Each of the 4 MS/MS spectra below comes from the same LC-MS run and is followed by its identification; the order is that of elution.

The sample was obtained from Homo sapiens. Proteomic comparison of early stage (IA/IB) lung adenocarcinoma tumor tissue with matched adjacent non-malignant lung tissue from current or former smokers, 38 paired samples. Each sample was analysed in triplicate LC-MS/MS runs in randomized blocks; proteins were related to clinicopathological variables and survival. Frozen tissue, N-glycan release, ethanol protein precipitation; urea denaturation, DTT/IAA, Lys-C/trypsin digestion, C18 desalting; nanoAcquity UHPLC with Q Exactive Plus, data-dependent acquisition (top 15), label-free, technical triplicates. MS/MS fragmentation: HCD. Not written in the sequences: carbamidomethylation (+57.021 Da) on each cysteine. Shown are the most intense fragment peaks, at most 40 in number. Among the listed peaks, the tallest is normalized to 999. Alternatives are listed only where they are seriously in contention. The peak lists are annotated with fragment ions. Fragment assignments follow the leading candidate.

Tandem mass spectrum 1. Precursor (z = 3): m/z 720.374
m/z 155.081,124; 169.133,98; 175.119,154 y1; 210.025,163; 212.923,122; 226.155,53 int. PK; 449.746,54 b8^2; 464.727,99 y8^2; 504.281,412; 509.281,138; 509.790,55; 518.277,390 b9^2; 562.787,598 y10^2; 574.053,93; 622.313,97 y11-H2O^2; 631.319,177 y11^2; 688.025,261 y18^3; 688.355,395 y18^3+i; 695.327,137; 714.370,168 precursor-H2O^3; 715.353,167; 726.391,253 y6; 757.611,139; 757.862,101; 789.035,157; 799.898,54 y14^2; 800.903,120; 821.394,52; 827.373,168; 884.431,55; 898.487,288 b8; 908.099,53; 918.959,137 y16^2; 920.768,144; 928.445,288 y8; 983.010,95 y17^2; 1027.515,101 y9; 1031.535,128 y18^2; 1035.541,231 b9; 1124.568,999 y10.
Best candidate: PPKTHVTHHPVSDHEATLR, probability 0.99

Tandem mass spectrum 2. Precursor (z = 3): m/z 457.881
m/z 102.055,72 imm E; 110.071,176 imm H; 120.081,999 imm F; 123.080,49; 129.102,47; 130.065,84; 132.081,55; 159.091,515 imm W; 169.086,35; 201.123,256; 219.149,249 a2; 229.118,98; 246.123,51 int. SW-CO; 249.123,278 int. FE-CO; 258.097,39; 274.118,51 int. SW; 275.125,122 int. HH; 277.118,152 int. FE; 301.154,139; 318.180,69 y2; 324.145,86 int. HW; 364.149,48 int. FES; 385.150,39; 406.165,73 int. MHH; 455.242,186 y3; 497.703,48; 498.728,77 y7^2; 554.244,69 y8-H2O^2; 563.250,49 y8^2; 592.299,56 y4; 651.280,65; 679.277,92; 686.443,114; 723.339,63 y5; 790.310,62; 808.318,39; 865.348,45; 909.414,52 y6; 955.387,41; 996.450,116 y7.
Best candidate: VFESWMHHWL, probability 0.99

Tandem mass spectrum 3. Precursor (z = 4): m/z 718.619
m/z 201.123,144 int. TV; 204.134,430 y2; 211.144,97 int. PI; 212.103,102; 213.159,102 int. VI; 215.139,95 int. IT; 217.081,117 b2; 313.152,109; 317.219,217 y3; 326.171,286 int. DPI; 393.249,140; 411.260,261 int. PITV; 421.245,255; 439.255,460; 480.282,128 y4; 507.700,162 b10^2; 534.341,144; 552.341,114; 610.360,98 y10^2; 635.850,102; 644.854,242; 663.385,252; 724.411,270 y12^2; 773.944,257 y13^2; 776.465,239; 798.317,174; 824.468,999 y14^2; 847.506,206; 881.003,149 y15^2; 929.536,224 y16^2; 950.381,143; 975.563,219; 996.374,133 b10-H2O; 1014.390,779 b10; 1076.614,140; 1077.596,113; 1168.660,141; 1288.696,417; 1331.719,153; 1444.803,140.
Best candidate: TDGLHNM(+15.99)GGDPITVIDEIRDLLYIGK, probability 0.90

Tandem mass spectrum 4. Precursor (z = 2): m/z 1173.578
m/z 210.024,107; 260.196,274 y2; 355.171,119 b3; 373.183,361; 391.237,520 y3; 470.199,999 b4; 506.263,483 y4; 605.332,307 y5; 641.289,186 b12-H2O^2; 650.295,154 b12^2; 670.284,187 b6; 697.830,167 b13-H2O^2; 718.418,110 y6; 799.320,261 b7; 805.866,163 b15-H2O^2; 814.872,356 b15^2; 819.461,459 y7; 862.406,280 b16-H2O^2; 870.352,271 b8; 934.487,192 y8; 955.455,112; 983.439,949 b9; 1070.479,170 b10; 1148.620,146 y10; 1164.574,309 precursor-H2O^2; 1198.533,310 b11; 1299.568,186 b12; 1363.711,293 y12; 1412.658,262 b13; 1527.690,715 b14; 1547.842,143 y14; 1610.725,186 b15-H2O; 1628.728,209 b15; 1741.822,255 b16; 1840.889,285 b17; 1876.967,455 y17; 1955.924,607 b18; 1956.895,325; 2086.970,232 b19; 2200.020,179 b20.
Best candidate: (-17.03)-QSRDAEEAISQTIDTIVDMIK, probability 0.99